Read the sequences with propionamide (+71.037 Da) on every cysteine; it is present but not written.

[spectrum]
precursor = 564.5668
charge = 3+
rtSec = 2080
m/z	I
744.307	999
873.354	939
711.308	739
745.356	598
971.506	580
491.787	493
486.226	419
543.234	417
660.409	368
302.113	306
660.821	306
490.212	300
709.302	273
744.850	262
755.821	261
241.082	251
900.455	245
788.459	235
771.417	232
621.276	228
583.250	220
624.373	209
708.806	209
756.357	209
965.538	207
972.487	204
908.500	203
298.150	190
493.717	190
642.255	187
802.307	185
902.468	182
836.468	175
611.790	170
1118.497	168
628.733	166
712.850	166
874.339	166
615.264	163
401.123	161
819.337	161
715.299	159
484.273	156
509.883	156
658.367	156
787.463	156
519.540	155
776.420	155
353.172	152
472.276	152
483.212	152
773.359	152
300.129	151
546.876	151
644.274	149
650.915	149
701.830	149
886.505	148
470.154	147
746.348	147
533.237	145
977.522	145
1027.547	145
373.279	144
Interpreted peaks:
486.226,y3 +CHR
615.264,y4 +E
744.307,y5 +E
873.354,y6 +E
493.717,y7++ +I
644.274,y9++ +DW
708.806,y10++ +E
819.337,b6
642.255,b5-CH4SO
802.307,b6-NH3
543.234,precursor-CH4SO+++
709.302,y10++ iso1
Suggested sequence: M(+15.99)QEDWIEEECHR
Assignment confidence: confident
Competing matches: none
Modified residues: oxidation on M1
Molecular formula: C69H102N20O26S2
Precursor mass error: +4.1 ppm
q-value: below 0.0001
Order not fixed by the main ion series: M1-Q2, D4-W5, C10-R12

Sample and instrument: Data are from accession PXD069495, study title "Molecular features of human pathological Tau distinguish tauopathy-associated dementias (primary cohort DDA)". Source species: Homo sapiens. Sample details: material: cerebral cortex; clinical group: chronic traumatic encephalopathy; extract: sarkosyl-insoluble fraction. The enzyme used for digestion was trypsin. Instrument: timsTOF Pro.